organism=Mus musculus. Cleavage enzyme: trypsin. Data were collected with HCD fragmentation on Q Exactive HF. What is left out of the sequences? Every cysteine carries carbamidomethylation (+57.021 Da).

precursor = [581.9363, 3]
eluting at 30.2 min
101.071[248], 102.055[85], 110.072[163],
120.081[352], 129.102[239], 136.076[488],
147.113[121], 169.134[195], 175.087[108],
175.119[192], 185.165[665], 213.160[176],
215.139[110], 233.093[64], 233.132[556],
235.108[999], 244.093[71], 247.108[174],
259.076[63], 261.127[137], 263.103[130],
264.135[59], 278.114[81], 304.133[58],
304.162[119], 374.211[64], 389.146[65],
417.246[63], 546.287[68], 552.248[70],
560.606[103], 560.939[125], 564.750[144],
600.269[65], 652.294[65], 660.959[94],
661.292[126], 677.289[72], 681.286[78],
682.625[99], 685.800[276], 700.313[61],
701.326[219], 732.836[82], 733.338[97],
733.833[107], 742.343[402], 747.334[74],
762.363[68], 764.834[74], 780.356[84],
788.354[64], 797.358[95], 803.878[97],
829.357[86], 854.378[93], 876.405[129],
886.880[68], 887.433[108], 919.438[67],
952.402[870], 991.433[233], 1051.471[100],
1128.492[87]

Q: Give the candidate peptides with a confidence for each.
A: M(+15.99)ILGNAHDNSEELER
Estimated confidence: 99%

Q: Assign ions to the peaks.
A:
immonium E: 102.06
immonium H: 110.07
y1: 175.12
a2: 233.13
b2: 261.13
y2: 304.16
b3: 374.21
y3: 417.25
y4: 546.29
precursor-CH4SO+++: 560.61
precursor-CH4SO+++ isotope: 560.94
y9++: 564.75
y10++: 600.27
y12-NH3++: 677.29
y12++: 685.80
y13-H2O++: 733.34
y13-NH3++: 733.83
y13++: 742.34
y6: 762.36
y7: 876.41
y8: 991.43
b10-H2O: 1051.47
y9: 1128.49